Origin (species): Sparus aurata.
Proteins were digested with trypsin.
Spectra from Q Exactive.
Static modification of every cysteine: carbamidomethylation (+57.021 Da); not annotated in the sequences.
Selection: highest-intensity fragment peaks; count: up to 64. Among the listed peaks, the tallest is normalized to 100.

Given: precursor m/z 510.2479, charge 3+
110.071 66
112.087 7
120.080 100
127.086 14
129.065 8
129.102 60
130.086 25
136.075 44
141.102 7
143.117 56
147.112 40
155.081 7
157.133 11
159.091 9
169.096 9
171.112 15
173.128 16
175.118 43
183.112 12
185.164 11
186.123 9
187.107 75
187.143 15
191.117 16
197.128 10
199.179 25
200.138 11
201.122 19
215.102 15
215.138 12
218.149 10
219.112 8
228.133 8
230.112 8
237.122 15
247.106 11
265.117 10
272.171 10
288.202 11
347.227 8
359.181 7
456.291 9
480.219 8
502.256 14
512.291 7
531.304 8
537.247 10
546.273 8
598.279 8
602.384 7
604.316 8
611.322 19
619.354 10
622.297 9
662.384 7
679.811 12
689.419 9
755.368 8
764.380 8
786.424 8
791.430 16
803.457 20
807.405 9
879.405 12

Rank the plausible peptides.
AVDGLGHDAFHYAR, 99%

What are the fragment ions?
175.118 y1, 546.273 y4, 764.380 y6, 879.405 y7, 537.247 y9(2+), 622.297 y11(2+), 679.811 y12(2+), 171.112 b2, 143.117 a2, 228.133 int. GLG, 110.071 imm(H), 112.087 imm(R-17), 120.080 imm(F), 136.075 imm(Y)
Probably co-isolated: DVNSAIASIK, 2+, precursor 509.28. Ions: 147.112 y1, 215.102 b2, 347.227 y3, 602.384 y6, 689.419 y7, 803.457 y8